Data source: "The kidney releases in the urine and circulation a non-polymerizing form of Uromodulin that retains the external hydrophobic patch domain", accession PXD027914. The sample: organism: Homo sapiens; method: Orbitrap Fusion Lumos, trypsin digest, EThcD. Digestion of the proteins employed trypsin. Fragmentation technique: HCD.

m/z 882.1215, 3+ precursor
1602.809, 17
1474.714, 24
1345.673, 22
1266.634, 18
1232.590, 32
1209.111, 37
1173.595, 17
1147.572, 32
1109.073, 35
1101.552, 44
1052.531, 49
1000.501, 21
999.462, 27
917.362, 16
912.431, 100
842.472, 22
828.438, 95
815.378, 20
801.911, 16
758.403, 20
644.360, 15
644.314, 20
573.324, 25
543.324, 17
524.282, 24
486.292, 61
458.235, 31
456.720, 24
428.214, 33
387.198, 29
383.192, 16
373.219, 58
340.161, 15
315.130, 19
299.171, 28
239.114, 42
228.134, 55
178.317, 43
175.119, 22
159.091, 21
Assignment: INAELSTAEIKELMTNQNASPELK - 99%
Elemental formula: C112H190N30O41S | Theoretical neutral mass: 2643.3425 Da | Explained intensity: 53% | Bond coverage: 14 of 23 | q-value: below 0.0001 | Neutral mass: 2643.343 Da | Stretches of unproven order: I1-N2, S6-I10, N16-Q17, P21-K24
Peak annotations: b2 228.134; b3 299.171; NAE internal 315.130; b4 428.214; y4 486.292; y5 573.324; y6 644.360; y7 758.403; y14++ 801.911; b9-NH3 912.431; y9 1000.501; y19++ 1052.531; y10 1101.552; y20++ 1109.073; y21++ 1173.595; y22++ 1209.111; y11 1232.590; y12 1345.673; y13 1474.714; y14 1602.809